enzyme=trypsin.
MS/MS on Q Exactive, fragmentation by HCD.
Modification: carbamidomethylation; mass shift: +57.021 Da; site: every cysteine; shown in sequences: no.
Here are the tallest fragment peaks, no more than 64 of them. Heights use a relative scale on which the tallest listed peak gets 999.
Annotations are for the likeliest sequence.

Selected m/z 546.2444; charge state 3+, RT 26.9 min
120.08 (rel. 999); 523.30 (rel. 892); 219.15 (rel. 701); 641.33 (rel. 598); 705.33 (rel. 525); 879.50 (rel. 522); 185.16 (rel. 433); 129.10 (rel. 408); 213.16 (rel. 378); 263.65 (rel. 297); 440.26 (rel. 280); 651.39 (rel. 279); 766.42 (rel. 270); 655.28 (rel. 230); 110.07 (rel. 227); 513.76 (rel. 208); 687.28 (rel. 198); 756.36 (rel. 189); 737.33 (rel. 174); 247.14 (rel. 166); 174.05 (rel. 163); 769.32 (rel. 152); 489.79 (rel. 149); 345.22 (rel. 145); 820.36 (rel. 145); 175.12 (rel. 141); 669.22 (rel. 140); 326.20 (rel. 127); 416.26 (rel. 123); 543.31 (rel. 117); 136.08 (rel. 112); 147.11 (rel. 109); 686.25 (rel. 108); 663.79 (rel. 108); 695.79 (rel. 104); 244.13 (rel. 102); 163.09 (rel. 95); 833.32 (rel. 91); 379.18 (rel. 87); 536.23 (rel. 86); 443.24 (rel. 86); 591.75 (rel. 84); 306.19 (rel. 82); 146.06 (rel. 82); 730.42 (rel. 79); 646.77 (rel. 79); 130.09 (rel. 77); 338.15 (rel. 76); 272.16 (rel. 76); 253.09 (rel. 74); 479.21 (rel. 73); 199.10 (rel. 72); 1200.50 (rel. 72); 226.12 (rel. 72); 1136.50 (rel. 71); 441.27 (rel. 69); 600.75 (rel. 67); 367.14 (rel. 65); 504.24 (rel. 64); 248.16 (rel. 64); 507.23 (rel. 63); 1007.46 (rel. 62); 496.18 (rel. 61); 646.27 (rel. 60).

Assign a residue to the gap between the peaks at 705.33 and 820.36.
A gap of 115.03 fits aspartate (D), residue mass 115.03.

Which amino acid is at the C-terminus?
Arginine, R.

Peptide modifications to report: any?
Yes, namely oxidation to kynurenine on W3 and oxidation on M12.

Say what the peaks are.
120.08  immonium F
219.15  a2
641.33  y6-64
705.33  y6
110.07  immonium H
687.28  y11-17^2
756.36  y7-64
737.33  y12-64^2
247.14  b2
769.32  y12^2
820.36  y7
175.12  y1
663.79  y11-64^2
695.79  y11^2
379.18  y3
536.23  y9^2
443.24  y4-64
591.75  y10-18^2
479.21  y8^2
1200.50  y10
1136.50  y10-64
600.75  y10^2
367.14  int. NHD
504.24  y9-64^2
507.23  y4
1007.46  y9-64
496.18  int. ENHD

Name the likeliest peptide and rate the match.
VFW[Trp->Kynurenin]ENHDPTQGM[Oxidation]R
Confidence: strong

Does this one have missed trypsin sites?
No, none.

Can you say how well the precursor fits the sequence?
The computed m/z is 546.2439; the error is therefore +0.8 ppm.